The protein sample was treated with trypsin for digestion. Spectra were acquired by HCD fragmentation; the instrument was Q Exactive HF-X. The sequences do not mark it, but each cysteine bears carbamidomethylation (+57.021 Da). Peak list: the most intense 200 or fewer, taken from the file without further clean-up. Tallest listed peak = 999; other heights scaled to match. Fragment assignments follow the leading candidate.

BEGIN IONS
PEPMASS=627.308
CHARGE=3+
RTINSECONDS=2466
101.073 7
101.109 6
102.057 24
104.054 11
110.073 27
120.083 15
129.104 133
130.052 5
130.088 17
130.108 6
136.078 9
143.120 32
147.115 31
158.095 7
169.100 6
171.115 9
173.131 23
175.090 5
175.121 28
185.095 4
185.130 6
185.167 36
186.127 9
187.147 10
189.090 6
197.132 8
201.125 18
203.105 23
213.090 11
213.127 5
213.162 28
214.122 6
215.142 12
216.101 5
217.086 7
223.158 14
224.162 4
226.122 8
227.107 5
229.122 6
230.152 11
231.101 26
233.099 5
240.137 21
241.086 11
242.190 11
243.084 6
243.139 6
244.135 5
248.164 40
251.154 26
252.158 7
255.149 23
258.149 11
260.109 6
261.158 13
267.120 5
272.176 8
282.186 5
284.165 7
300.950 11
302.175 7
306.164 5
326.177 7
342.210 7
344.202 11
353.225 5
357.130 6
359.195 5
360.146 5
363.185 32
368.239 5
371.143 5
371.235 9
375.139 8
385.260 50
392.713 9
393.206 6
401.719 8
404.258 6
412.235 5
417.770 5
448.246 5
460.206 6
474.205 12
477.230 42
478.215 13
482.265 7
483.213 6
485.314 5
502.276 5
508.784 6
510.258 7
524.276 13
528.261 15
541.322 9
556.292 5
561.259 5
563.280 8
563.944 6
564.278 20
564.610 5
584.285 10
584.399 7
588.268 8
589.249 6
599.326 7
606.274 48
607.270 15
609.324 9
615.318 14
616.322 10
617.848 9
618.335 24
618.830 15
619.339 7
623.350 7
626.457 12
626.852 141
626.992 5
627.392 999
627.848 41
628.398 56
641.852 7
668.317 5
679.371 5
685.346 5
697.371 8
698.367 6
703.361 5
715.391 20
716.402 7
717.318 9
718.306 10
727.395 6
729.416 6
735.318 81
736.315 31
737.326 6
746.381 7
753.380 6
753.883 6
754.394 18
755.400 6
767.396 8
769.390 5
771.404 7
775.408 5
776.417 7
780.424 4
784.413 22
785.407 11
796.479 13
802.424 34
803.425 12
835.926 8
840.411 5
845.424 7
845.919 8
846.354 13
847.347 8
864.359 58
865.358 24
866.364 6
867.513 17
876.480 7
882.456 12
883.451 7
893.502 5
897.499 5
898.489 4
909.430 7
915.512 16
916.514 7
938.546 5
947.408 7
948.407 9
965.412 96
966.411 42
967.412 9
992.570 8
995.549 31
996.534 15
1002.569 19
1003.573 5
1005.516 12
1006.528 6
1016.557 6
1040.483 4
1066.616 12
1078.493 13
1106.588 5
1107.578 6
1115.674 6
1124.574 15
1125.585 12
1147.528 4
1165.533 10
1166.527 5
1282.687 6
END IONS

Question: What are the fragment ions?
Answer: 175.121 is y1 +R; 306.164 is y2 +M; 363.185 is y3 +G; 477.230 is y4 +N; 606.274 is y5 +E; 735.318 is y6 +E; 864.359 is y7 +E; 965.412 is y8 +T; 483.213 is y8^2; 1078.493 is y9 +I; 1165.533 is y10 +S; 242.190 is b2 +LK; 371.235 is b3 +E; 502.276 is b4 +M; 715.391 is b6 +NV; 802.424 is b7 +S; 401.719 is b7^2; 915.512 is b8 +I; 1016.557 is b9 +T; 508.784 is b9^2; 158.095 is y1-17; 460.206 is y4-17; 588.268 is y5-18; 589.249 is y5-17; 846.354 is y7-18; 947.408 is y8-18; 474.205 is y8-18^2; 1147.528 is y10-18; 353.225 is b3-18; 784.413 is b7-18; 392.713 is b7-18^2; 393.206 is b7-17^2; 897.499 is b8-18; 898.489 is b8-17; 284.165 is int SIT-18; 302.175 is int SIT; 357.130 is int EMN-18; 360.146 is int TEE; 375.139 is int EMN; 101.109 is Imm-K; 102.057 is Imm-E; 104.054 is Imm-M; 736.315 is y6 13C; 803.425 is b7 13C; 865.358 is y7 13C; 866.364 is y7 13C2; 916.514 is b8 13C; 948.407 is y8-18 13C; 966.411 is y8 13C; 967.412 is y8 13C2; 1166.527 is y10 13C

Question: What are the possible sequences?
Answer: LKEMNVSITEEENGMR (prob. 0.99)
Apparently also in the isolation window: KELQMVFETK/2 at m/z 626.84, with 147.115 is y1; 248.164 is y2; 258.149 is b2; 524.276 is y4; 623.350 is y5; 754.394 is y6; 876.480 is b7; 882.456 is y7; 1005.516 is b8; 1124.574 is y9